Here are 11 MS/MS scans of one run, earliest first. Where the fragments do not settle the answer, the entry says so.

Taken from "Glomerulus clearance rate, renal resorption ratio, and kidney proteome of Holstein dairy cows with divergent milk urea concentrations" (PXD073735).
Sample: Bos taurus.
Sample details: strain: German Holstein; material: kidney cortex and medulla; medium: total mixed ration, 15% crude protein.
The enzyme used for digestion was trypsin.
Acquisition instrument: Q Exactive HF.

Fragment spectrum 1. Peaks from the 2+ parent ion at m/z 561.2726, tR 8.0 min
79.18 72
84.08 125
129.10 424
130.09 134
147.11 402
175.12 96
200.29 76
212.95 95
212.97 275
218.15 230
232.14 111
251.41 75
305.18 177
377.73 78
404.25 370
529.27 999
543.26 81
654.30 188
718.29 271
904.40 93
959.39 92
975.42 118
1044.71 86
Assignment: RNNM(ox)ADVSAK, probable
Modifications: oxidation on M4 | Theoretical neutral mass: 1120.5295 Da | Error: +1.0 ppm | From protein: RUS family member 1 (RUSF1, G3N1G1) | Taxon: Bos taurus | Order not shown by the fragments: R1-D6
Explained peaks:
84.08  Imm-K-NH3
129.10  y1-H2O
130.09  y1-NH3
147.11  y1
218.15  y2
305.18  y3
404.25  y4
529.27  p-CH4SO++
718.29  b6
904.40  b8
975.42  b9

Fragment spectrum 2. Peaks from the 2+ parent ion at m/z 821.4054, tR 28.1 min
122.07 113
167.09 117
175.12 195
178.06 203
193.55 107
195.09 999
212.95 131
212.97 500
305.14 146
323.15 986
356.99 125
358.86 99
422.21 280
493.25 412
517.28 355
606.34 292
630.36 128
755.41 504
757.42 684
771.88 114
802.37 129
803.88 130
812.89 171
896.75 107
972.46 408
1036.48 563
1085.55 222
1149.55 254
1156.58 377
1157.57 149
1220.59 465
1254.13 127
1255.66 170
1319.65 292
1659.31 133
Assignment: GHQVALGLM(ox)ESEQAR, probable
Modifications: oxidation on M9 | Theoretical neutral mass: 1640.7941 Da | Error: +1.3 ppm | From protein: Secernin-2 (SCRN2, A0ABI0NK04) | Taxon: Bos taurus | Order not shown by the fragments: G1-H2, G7-A14
Explained peaks:
167.09  a2
175.12  y1
195.09  b2
305.14  b3-H2O
323.15  b3
422.21  b4
493.25  b5
606.34  b6
802.37  y7-CH4SO
812.89  p-NH3++
1036.48  y9
1149.55  y10
1220.59  y11
1255.66  y12-CH4SO
1319.65  y12

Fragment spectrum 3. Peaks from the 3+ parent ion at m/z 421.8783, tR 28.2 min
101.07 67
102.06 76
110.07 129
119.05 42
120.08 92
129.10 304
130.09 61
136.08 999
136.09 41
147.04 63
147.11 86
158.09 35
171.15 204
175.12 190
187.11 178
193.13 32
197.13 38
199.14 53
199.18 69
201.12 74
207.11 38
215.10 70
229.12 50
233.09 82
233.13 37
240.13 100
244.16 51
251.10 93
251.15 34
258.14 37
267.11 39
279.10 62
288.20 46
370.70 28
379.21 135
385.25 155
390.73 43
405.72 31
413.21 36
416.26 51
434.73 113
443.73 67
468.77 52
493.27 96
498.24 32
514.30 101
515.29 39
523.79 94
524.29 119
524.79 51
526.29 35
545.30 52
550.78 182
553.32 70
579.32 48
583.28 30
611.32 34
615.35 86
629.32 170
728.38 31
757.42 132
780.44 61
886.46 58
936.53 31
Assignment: YDVEKDEPIR, secure
Modifications: none | Theoretical neutral mass: 1262.6143 Da | Error: -1.0 ppm | From protein: long-chain-fatty-acid--CoA ligase (SLC27A2, F1MQP2) | Taxon: Bos taurus | Order not shown by the fragments: none
Explained peaks:
102.06  Imm-E
136.08  Imm-Y
158.09  y1-NH3
175.12  y1
187.11  DV-CO internal
193.13  y3++
201.12  VE-CO internal
215.10  DV internal
229.12  VE internal
240.13  EK-H2O internal
251.10  a2
258.14  EK internal
279.10  b2
288.20  y2
370.70  y6-NH3++
379.21  y6++
385.25  y3
434.73  y7-H2O++
443.73  y7++
493.27  y8++
514.30  y4
550.78  y9++
611.32  y5-H2O
629.32  y5
757.42  y6
886.46  y7

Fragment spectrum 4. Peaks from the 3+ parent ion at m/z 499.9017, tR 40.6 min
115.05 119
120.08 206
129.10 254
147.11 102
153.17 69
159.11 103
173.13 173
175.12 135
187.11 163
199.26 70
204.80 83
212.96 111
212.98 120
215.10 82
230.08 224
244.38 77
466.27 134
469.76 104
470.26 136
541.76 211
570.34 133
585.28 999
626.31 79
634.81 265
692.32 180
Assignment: GGDVSVC(pam)EWYRR, probable
Modifications: propionamide on C7 | Theoretical neutral mass: 1496.6830 Da | Error: +0.1 ppm | Order not shown by the fragments: V6-R11
Explained peaks:
115.05  b2
159.11  VS-CO internal
175.12  y1
187.11  VS internal
230.08  b3
541.76  y7++
585.28  y8++
634.81  y9++
692.32  y10++

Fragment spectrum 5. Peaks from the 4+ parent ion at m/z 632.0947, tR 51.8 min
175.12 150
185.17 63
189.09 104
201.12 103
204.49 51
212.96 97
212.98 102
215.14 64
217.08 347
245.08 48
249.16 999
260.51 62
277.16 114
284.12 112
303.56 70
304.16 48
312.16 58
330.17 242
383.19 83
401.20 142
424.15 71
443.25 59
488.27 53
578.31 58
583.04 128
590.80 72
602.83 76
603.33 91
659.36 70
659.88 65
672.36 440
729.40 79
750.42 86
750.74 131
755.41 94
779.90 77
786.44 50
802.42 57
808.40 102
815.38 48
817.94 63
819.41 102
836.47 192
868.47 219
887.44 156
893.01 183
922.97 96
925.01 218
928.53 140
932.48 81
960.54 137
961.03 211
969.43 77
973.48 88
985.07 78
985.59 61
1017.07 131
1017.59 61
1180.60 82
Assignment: YISELAITARPHQIIM(ox)PSAIER, secure
Modifications: oxidation on M16 | Theoretical neutral mass: 2524.3472 Da | Error: +1.0 ppm | Order not shown by the fragments: Y1-I2, S3-E4, A9-I14, P17-I20
Explained peaks:
175.12  y1
189.09  SE-CO internal
201.12  IS internal
215.14  IT internal
217.08  SE internal
249.16  a2
277.16  b2
304.16  y2
312.16  ISE-H2O internal
330.17  ISE internal
401.20  y7-H2O++
578.31  y10-H2O++
672.36  y6
750.42  y20+++
755.41  y7-CH4SO
817.94  y14++
819.41  y7
836.47  y15-CH4SO++
868.47  y15++
893.01  y16-CH4SO++
925.01  y16++
928.53  y17-CH4SO++
932.48  y8
960.54  y17++
961.03  y17++ iso1
985.07  y18-CH4SO++
1017.07  y18++

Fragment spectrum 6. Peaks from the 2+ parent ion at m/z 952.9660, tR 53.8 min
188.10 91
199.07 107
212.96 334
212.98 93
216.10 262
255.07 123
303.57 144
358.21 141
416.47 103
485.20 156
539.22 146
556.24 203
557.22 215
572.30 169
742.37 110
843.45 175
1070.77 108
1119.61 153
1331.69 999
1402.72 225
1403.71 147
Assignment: NTGTEAPDYLATVDVNPK, probable
Modifications: none | Theoretical neutral mass: 1903.9163 Da | Error: +0.6 ppm | From protein: Methanethiol oxidase (SELENBP1, Q2KJ32) | Taxon: Bos taurus | Order not shown by the fragments: N1-T2, G3-E5, P7-D8, Y9-L10, A11-V13, D14-V15, N16-K18
Explained peaks:
188.10  a2
199.07  b2-NH3
216.10  b2
358.21  y3
485.20  b5-H2O
556.24  b6-H2O
557.22  b6-NH3
572.30  y5
843.45  y8
1119.61  y10
1331.69  y12
1402.72  y13

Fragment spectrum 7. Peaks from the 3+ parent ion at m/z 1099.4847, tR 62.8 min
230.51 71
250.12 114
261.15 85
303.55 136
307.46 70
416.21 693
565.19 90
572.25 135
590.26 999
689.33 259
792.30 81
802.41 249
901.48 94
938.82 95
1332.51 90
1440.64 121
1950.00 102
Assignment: NYDGDVQSDSVAQGYGSLGM(ox)M(ox)TSVLVC(pam)PDGK, uncertain
Explained peaks:
250.12  a2
416.21  y4
565.19  b5
572.25  y5-H2O
590.26  y5
689.33  y6
802.41  y7
901.48  y8
1440.64  y13

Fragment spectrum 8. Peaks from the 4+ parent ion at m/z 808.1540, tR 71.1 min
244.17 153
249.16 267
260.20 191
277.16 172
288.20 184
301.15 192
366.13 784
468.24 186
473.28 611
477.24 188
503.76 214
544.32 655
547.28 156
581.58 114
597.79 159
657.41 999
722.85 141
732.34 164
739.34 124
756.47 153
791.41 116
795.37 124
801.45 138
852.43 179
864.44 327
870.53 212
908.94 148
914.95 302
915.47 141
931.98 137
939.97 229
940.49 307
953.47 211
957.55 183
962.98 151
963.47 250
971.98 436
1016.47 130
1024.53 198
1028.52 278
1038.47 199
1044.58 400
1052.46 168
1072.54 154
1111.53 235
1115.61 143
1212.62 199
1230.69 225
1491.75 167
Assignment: RAQGPDGGLTASTYSYLGGFDASSNVLAGQLR, probable
Modifications: none | Theoretical neutral mass: 3228.5800 Da | Error: +2.1 ppm | Order not shown by the fragments: R1-G8, T13-L17, G18-D21, G29-Q30, L31-R32
Explained peaks:
249.16  YL-CO internal
277.16  YL internal
288.20  y2
468.24  b10-H2O++
473.28  y4
477.24  b10++
503.76  b11-H2O++
544.32  y5
547.28  b12-H2O++
597.79  b13-H2O++
657.41  y6
722.85  b15-H2O++
739.34  b8
756.47  y7
852.43  b9
870.53  y8
953.47  b10
957.55  y9
1024.53  b11
1044.58  y10
1111.53  b12
1115.61  y11
1212.62  y12-H2O
1491.75  y15

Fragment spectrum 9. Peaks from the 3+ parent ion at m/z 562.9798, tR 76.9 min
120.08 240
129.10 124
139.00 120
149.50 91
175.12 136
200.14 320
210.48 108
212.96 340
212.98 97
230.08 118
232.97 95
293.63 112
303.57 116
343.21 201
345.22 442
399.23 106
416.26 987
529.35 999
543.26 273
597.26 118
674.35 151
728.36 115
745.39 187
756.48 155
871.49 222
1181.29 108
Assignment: NIM(ox)SVLAADNLLAGLR, secure
Modifications: oxidation on M3 | Theoretical neutral mass: 1685.9134 Da | Error: +2.4 ppm | From protein: Glyoxylate reductase/hydroxypyruvate reductase (GRHPR, F1MB84) | Taxon: Bos taurus | Order not shown by the fragments: N1-L6, D9-L11, G14-L15
Explained peaks:
175.12  y1
200.14  a2
230.08  DN internal
345.22  y3
399.23  y4-NH3
416.26  y4
529.35  y5
543.26  b5-H2O
674.35  b6
728.36  b7-NH3
745.39  b7
871.49  y8

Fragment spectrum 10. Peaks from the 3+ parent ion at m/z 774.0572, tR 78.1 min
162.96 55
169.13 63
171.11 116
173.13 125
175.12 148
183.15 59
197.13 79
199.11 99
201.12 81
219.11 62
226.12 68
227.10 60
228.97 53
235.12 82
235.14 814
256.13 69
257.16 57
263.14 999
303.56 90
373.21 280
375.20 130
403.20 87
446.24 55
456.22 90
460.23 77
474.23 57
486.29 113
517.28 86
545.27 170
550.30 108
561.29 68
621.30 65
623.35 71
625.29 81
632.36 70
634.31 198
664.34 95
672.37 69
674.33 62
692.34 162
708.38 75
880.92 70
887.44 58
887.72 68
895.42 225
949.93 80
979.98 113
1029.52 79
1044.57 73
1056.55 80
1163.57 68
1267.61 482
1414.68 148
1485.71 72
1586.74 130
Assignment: VYVPTGFAAFPC(pam)ELMHLPEK, probable
Modifications: propionamide on C12 | Theoretical neutral mass: 2319.1432 Da | Error: +2.8 ppm | From protein: Epoxide hydrolase 1 (EPHX1, A0A3Q1M9R4) | Taxon: Bos taurus | Order not shown by the fragments: V1-Y2, P4-T5, G6-A8, P11-M15, P18-K20
Explained peaks:
169.13  VP-CO internal
171.11  PT-CO internal
197.13  VP internal
199.11  PT internal
219.11  FA internal
227.10  PE internal
235.14  a2
256.13  PTG internal
263.14  b2
373.21  y3
403.20  PTGF internal
474.23  PTGFA internal
486.29  y4
545.27  PTGFAA internal
623.35  y5
634.31  y10++
880.92  y15++
979.98  y17++
1029.52  y18++
1267.61  y10
1414.68  y11
1485.71  y12

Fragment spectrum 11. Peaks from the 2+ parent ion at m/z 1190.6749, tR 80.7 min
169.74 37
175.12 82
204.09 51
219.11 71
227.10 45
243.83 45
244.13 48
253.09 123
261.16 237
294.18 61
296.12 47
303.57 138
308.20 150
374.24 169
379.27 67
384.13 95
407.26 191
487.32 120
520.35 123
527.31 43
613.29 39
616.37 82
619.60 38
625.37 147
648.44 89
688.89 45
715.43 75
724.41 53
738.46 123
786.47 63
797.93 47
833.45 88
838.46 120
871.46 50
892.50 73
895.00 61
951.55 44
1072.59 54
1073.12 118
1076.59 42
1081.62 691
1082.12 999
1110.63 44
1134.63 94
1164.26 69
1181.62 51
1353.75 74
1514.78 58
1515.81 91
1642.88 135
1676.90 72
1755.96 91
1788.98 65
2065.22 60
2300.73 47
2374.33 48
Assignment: FAPPLVIKEDEILEAVEIINK, secure
Modifications: none | Theoretical neutral mass: 2379.3301 Da | Error: +2.2 ppm | From protein: Ornithine aminotransferase, mitochondrial (OAT, Q3ZCF5) | Taxon: Bos taurus | Order not shown by the fragments: F1-A2, P4-V6, E9-D10, E11-E14, N20-K21
Explained peaks:
219.11  b2
244.13  y2-NH3
261.16  y2
308.20  PPL internal
374.24  y3
407.26  PPLV internal
487.32  y4
520.35  PPLVI internal
616.37  y5
625.37  b6
648.44  PPLVIK internal
715.43  y6
724.41  b13-H2O++
738.46  b7
786.47  y7
797.93  b14++
833.45  b15++
1073.12  y19-NH3++
1081.62  y19++
1082.12  y19++ iso1
1110.63  b10
1514.78  y13
1642.88  y14
1755.96  y15
2065.22  y18